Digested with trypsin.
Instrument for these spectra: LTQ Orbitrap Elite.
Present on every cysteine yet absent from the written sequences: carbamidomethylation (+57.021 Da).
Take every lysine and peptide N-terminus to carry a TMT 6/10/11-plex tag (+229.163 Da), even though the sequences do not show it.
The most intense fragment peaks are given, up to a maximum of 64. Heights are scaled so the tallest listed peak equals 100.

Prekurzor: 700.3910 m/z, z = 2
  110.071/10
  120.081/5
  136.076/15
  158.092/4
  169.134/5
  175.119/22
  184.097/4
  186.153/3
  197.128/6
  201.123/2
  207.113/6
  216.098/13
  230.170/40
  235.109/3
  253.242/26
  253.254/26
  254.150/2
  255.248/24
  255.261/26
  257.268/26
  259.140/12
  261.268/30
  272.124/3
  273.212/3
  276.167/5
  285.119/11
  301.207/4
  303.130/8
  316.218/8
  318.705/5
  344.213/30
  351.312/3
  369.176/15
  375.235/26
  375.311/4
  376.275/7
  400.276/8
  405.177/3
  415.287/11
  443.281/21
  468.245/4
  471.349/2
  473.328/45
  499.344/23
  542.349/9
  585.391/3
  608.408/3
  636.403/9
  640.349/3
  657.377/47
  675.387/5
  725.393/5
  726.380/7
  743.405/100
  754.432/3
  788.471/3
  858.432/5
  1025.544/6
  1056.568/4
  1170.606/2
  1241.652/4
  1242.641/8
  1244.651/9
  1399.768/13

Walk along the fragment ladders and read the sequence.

Precursor record: m/z 700.3910 | charge 2+ | neutral mass 1398.767 Da.

y-ion series, C-terminus onward, starting at 19.018 (water plus a proton):
y1 175.119: +156.101 = R
y2 276.167: +101.048 = T
y3 375.235: +99.068 = V
y 743.405: +368.170 = a stretch of undetermined residues
y 858.432: +115.027 = D
y 1056.568: +198.136 = a mass that would fit V + V
Last y -> MH+ (whole peptide): 343.21 = N with the terminal +229.16

Starting from a proton (1.007), the b series reads from the N-terminus:
b1 344.213: +343.206 = N with the terminal +229.16
b2 443.281: +99.068 = V
b3 542.349: +99.068 = V
b4 657.377: +115.028 = D
b5 754.432: +97.055 = P
b 1025.544: +271.112 = a mass that would fit D + R
Subtracting water and the last b ion from MH+: 356.22 = a stretch of undetermined residues

Together the steps give NVVDP<271.112>VTR, with each open stretch written as its mass.

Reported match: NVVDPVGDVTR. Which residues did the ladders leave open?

- VGD: calculated 271.117, observed 271.112
Its calculated mass is 1398.767 Da, and the precursor gives 1398.767.

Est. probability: 99%
What each peak is: y1-NH3 (158.09) | internal-PV-CO (169.13) | y1 (175.12) | internal-PV (197.13) | internal-VT (201.12) | intact tag (230.17) | internal-PVG (254.15) | y2-NH3 (259.14) | internal-VGD (272.12) | y2 (276.17) | a1 (316.22) | b1 (344.21) | internal-DPVG (369.18) | y3 (375.24) | a2 (415.29) | b2 (443.28) | internal-PVGDV (468.25) | b3 (542.35) | b4-NH3 (640.35) | b4 (657.38) | y7-H2O (725.39) | y7-NH3 (726.38) | y7 (743.41) | b5 (754.43) | y8 (858.43) | b8 (1025.54) | y10 (1056.57) | p (1399.77)